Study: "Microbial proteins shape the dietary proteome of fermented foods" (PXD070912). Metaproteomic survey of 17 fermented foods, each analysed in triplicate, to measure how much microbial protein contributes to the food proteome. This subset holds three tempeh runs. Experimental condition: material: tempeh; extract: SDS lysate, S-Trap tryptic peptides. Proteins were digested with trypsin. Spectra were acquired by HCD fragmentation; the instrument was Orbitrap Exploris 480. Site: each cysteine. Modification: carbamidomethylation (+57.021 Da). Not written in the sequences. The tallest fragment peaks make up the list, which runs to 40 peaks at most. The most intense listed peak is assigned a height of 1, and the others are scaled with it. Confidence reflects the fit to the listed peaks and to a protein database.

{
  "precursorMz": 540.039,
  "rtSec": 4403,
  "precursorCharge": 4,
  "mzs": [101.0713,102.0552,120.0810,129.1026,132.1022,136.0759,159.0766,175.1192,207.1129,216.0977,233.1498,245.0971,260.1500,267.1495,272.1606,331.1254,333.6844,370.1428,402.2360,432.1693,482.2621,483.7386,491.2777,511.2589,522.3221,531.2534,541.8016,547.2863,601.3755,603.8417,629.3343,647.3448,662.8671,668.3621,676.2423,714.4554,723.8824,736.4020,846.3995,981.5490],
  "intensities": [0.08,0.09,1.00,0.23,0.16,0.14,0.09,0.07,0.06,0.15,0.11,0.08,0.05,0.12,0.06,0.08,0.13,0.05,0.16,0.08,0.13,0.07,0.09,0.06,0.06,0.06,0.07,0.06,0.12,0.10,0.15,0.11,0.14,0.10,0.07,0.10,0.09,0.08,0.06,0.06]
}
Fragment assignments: y4 = 402.2360, y6 +AK = 601.3755, y7 +L = 714.4554, y11(2+) = 603.8417, y12(2+) +E = 668.3621, b5 = 547.2863, y1-H2O = 129.1026, y13-NH3(2+) = 723.8824, a2 = 207.1129, int TG = 159.0766, imm. Q = 101.0713, imm. E = 102.0552, imm. F = 120.0810, imm. Y = 136.0759
Leading candidate: FSKSPFQEYTDLLAKPTGK (prob. 0.90)
Formula: C100H153N23O30 | Theoretical neutral mass: 2156.1154 Da | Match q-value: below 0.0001 | Order taken from the database: F1-P5, F6-Q7, Y9-L12, A14-K15, P16-K19